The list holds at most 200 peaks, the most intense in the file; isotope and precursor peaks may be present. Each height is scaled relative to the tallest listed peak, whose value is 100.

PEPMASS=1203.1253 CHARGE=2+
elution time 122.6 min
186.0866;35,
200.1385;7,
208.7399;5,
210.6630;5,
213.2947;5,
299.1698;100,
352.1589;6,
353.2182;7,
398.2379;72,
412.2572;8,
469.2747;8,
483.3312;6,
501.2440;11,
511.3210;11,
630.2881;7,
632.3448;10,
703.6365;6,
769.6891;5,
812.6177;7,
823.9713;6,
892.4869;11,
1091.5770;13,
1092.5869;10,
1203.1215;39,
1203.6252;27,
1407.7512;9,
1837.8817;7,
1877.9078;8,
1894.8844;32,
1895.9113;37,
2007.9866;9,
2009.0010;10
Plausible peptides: {"ANIVIGDNTTDSIAQFIYSHLI": "90%"}
Modified residues: none
Molecular formula: C108H169N27O35
Mass error: +3.6 ppm
Bond coverage: 8 of 21
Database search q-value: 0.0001
Protein match: Pyridoxal phosphate phosphatase YbhA (ybhA, P21829)
Location: 251-272
Observed mass: 2404.236 Da
Peak identities:
299.1698,b3
398.2379,b4
1203.1215,prec++
186.0866,b2
1203.6252,prec++ isotope
1091.5770,y9
501.2440,internal IYSH
511.3210,b5
892.4869,y7
2009.0010,y18 isotope
1092.5869,y9 isotope
2007.9866,y18
469.2747,y4
1837.8817,y16

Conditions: Derived from Escherichia coli. Sample conditions: strain: K-12; material: cell pellet; medium: M9 minimal medium with glucose. The digestion used trypsin. Setup: Q Exactive Plus, HCD.